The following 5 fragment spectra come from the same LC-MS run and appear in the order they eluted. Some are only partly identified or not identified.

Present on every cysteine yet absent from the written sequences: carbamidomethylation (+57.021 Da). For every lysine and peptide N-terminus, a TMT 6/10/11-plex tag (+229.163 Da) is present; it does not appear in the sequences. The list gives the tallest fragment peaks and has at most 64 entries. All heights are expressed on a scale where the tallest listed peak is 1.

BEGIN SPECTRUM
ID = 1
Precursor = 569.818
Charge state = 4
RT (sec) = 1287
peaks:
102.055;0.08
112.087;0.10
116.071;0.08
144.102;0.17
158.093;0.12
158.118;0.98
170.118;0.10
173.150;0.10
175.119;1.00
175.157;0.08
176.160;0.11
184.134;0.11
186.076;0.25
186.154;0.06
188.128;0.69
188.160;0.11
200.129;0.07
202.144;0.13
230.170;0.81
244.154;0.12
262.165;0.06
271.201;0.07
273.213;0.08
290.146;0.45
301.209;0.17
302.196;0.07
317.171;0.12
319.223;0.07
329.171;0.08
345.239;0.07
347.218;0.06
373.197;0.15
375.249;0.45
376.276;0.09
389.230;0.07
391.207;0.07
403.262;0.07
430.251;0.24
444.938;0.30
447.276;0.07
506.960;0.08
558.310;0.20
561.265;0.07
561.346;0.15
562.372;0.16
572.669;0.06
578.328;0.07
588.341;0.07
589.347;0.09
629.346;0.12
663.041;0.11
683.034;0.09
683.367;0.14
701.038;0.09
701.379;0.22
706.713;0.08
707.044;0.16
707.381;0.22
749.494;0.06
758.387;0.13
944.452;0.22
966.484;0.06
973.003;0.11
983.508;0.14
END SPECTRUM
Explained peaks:
ion	m/z
imm(E)	102.055
imm(R-NH3)	112.087
y1-NH3	158.093
y1	175.119
cleaved tag	230.170
a1	273.213
y2	290.146
b1	301.209
b2	430.251
y7+++	444.938
y9+++	506.960
b3	558.310
b4	629.346
b12+++	663.041
b13+++	701.379
b5	758.387
b7	944.452
Sequences that fit:
  AEQAEADKKQAEDR	90%
Formula: C87[13C]12H165N24[15N]3O33 | Protein: Tropomyosin beta chain (Tpm2, P58774) | Location: 22-35 | Order not shown by the fragments: A6-D7, K8-E12

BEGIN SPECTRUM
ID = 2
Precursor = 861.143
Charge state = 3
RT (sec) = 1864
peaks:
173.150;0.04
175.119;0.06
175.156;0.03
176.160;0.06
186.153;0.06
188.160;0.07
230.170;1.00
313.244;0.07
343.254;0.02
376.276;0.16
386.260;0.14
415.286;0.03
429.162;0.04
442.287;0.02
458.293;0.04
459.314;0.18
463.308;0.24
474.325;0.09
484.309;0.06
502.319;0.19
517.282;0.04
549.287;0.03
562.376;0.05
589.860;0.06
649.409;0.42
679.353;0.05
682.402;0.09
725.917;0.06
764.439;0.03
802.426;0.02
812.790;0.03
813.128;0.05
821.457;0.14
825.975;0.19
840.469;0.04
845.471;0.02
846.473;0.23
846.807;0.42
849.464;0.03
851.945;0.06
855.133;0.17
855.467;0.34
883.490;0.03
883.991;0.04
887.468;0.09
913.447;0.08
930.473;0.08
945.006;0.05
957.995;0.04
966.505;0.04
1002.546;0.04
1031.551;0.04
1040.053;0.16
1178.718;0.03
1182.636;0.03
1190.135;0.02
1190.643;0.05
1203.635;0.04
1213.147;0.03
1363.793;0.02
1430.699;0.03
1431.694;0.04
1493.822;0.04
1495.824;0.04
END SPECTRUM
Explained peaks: none made
Sequences that fit: no peptide assigned

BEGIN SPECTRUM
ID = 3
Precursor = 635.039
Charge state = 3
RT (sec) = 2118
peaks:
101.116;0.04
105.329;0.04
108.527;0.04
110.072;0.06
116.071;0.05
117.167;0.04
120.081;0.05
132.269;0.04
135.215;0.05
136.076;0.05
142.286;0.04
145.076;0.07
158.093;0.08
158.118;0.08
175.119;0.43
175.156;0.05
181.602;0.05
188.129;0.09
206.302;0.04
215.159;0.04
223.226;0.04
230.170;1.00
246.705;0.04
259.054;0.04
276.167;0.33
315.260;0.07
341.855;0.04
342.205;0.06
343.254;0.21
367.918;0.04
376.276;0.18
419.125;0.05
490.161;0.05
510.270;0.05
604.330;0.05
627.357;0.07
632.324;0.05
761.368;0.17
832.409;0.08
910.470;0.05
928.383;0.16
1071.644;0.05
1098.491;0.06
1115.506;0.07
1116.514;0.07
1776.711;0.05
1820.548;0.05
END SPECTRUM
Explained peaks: none made
Sequences that fit: no peptide assigned

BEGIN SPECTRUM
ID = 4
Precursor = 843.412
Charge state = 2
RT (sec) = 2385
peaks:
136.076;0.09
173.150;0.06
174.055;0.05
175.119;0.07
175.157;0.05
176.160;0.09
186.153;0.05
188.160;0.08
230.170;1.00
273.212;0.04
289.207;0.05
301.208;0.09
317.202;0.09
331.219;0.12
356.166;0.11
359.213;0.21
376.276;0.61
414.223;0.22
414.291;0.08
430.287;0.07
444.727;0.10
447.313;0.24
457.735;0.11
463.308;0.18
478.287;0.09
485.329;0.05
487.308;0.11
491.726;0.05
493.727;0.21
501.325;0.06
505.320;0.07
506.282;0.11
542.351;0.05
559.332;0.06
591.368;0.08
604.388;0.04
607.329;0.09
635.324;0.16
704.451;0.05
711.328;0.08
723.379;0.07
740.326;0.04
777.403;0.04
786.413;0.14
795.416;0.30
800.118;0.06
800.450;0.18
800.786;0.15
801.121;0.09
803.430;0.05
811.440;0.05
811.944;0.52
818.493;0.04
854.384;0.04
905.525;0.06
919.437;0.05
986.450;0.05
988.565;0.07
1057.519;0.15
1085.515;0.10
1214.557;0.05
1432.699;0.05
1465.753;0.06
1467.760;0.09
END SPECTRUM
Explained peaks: none made
Sequences that fit: no reliable match

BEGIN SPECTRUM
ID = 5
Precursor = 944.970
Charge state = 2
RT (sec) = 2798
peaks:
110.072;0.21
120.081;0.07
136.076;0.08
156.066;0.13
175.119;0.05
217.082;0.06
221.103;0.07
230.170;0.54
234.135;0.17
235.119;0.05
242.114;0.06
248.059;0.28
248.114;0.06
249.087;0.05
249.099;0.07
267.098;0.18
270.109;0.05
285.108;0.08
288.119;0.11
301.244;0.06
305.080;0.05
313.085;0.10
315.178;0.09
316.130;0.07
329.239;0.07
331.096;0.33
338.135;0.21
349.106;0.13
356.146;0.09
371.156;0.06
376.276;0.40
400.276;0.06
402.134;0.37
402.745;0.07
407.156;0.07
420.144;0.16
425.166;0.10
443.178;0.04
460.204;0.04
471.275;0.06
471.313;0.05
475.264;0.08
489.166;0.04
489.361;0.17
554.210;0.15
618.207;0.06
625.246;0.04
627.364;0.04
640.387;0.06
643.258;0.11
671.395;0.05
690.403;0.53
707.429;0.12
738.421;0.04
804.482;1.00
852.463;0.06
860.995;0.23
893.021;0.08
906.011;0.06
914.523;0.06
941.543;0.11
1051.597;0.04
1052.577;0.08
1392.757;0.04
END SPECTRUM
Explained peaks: none made
Sequences that fit: not identified

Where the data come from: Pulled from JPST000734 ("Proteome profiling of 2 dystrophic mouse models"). The sample was taken from Mus musculus. Sample details: strain: C57BL/6 background; material: tibialis anterior muscle; health: mixed: healthy and Duchenne muscular dystrophy models; time: 16 weeks of age; multiplexed genotypes: wild type, mdx, mdx52 (3 mice each); fraction: IEF fraction 48. Proteolysis: trypsin. Instrument: Q Exactive, HCD.